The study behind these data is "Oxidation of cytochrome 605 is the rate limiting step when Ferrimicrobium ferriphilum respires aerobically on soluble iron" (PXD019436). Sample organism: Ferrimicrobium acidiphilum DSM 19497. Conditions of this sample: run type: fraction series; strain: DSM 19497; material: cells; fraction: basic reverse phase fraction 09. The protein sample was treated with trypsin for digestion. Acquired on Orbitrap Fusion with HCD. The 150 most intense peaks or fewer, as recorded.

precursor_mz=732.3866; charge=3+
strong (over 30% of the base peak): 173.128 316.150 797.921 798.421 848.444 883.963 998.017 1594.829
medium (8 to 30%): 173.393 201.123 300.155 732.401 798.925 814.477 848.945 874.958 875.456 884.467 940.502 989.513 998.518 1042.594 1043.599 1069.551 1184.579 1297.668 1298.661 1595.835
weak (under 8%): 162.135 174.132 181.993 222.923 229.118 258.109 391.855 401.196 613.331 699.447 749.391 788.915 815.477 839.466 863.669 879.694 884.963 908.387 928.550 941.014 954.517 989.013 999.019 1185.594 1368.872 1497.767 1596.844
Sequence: SIDIATPSILDDDLLEHSLK, secure, 99%
PTMs: none; Monoisotopic mass: 2194.1369 Da; Precursor mass error: +0.5 ppm
Annotated peaks: 173.128 [a2], 174.132 [a2 isotope], 201.123 [b2], 229.118 [internal-ID], 300.155 [internal-DIA], 316.150 [b3], 613.331 [y5], 749.391 [y13++], 788.915 [y14-H2O++], 797.921 [y14++], 798.421 [y14++ isotope], 798.925 [y14++ 2nd isotope], 848.444 [y15++], 848.945 [y15++ isotope], 874.958 [y16-H2O++], 875.456 [y16-H2O++ isotope], 883.963 [y16++], 884.467 [y16++ isotope], 884.963 [y16++ 2nd isotope], 940.502 [y17++], 954.517 [y8], 989.013 [y18-H2O++], 989.513 [y18-NH3++], 998.017 [y18++], 998.518 [y18++ isotope], 999.019 [y18++ 2nd isotope], 1069.551 [y9], 1184.579 [y10], 1297.668 [y11], 1298.661 [y11 isotope], 1497.767 [y13], 1594.829 [y14], 1595.835 [y14 isotope], 1596.844 [y14 2nd isotope]
Probably mixed in: DAAYDIDGAIAVLR (2+), giving 258.109 [b3], 699.447 [y7], 814.477 [y8], 1042.594 [y10]